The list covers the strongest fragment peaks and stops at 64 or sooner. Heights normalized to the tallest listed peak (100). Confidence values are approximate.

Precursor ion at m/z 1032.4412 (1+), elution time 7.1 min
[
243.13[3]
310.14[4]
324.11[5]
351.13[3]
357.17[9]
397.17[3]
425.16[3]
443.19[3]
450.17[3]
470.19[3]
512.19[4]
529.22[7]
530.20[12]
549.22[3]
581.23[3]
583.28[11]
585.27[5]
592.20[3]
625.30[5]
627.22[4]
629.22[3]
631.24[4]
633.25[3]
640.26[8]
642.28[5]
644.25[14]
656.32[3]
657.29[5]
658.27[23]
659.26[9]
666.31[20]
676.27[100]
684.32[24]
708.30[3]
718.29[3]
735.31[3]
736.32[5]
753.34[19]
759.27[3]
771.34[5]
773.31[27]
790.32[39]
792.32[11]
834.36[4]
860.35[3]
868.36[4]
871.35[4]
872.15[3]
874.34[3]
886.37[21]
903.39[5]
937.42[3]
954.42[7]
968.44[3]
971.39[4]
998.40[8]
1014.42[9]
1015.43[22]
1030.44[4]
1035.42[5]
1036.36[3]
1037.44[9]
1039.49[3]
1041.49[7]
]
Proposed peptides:
1) IENPETSDQ [99%]
Molecular formula: C41H65N11O20; Calculated monoisotopic mass: 1031.4407 Da; Bonds covered: 6 of 8; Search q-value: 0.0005; Organism: Homo sapiens; Order taken from the database: I1-E2, P4-E5
Peaks accounted for:
* 243.13 = b2
* 357.17 = b3
* 450.17 = y4
* 470.19 = int ENPE
* 530.20 = int PETSD
* 583.28 = b5
* 656.32 = a6
* 658.27 = y6-18
* 659.26 = y6-17
* 666.31 = b6-18
* 676.27 = y6
* 684.32 = b6
* 753.34 = b7-18
* 771.34 = b7
* 790.32 = y7
* 868.36 = b8-18
* 886.37 = b8
* 1014.42 = prec-18
* 1015.43 = prec-17

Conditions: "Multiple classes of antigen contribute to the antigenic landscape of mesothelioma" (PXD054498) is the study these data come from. Sample: Homo sapiens. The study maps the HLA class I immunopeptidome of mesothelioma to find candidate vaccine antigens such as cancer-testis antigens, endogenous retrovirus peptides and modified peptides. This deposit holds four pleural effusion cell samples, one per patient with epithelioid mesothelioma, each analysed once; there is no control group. Experimental condition: material: pleural effusion cells; clinical group: epithelioid malignant pleural mesothelioma; extract: HLA class I peptides (W6/32 immunoprecipitation). Which protease was used? None; the peptides were measured undigested. Which instrument? Bruker Daltonics timsTOF series.